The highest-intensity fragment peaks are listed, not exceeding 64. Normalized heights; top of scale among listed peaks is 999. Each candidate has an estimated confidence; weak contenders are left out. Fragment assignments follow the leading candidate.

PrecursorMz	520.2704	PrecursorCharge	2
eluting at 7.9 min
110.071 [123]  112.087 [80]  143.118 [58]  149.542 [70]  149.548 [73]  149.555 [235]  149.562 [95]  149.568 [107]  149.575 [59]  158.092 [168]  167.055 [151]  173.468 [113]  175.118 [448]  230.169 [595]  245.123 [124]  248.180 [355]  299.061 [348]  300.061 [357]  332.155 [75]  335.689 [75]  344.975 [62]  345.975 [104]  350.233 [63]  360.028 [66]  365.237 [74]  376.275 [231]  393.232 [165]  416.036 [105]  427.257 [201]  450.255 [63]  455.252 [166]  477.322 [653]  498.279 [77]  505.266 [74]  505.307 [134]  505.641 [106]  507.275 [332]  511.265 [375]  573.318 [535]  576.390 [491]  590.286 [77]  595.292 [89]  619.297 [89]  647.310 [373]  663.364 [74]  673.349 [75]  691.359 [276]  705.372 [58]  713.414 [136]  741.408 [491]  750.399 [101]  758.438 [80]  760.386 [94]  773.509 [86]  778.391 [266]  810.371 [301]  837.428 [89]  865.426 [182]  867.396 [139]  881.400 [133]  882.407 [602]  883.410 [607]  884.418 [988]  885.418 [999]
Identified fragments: 175.118 is y1 +R, 590.286 is y6, 647.310 is y7 +G, 393.232 is b1 +[TMT6plex]-Y, 450.255 is b2 +G, 507.275 is b3 +G, 691.359 is b5 +PS, 778.391 is b6 +S, 865.426 is b7 +S, 158.092 is y1-NH3, 245.123 is y2-NH3, 332.155 is y3-NH3, 673.349 is b5-H2O, 760.386 is b6-H2O, 365.237 is a1, 663.364 is a5, 750.399 is a6, 837.428 is a7, 511.265 is prec-H2O++, 112.087 is imm(R-NH3), 230.169 is tag ion
Peptide matches:
* [TMT6plex]-YGGPSSSR (high, 99%)
Modifications: a TMT 6/10/11-plex tag on the N-terminus
Elemental formula: C41[13C]4H71N12[15N]O15
Theoretical neutral mass: 1038.5297 Da
Precursor mass error: -3.3 ppm
Bond coverage: 6 of 7
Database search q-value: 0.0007
Protein's organism: Chaetomium thermophilum
Neutral mass: 1038.526 Da

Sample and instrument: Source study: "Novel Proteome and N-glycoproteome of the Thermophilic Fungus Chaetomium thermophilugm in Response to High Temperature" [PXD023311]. Material from Thermochaetoides thermophila was analysed. Peptides were generated by digestion with trypsin. How were the spectra acquired? On Q Exactive Plus, using HCD.